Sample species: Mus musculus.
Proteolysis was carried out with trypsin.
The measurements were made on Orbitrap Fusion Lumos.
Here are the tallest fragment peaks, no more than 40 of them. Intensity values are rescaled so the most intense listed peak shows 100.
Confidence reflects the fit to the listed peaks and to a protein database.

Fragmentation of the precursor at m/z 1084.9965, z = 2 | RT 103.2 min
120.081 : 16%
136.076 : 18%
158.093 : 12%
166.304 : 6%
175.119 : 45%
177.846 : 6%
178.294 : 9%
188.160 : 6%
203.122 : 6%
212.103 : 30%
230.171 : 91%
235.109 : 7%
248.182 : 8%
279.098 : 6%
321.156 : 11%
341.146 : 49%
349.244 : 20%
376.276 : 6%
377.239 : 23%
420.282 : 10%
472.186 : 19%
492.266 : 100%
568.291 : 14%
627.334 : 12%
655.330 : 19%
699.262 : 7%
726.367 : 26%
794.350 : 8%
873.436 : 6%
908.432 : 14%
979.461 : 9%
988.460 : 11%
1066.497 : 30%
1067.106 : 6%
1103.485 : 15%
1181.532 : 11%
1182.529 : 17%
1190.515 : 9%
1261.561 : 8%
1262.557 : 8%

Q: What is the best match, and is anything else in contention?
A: [TMT6plex]-FDYAFDDSAPNEMVYR
ID confidence: 0.99
Also possible: n/a

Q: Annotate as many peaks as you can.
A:
- 120.081: immonium F
- 136.076: immonium Y
- 158.093: y1-17
- 175.119: y1
- 212.103: internal PN
- 230.171: whole tag
- 235.109: internal YA
- 279.098: internal DY
- 321.156: y2-17
- 341.146: internal PNE
- 349.244: a1
- 377.239: b1
- 472.186: internal PNEM
- 492.266: b2
- 568.291: y4
- 627.334: a3
- 655.330: b3
- 726.367: b4
- 794.350: y6-17
- 873.436: b5
- 908.432: y7
- 979.461: y8
- 988.460: b6
- 1066.497: y9
- 1103.485: b7
- 1181.532: y10
- 1190.515: b8
- 1261.561: b9
- 1262.557: b9 isotope

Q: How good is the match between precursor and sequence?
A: The calculated m/z is 1084.9935, so the error is +2.8 ppm.

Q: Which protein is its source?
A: Kinesin-like protein KIF2A (Kif2a, P28740), residues 275 to 290.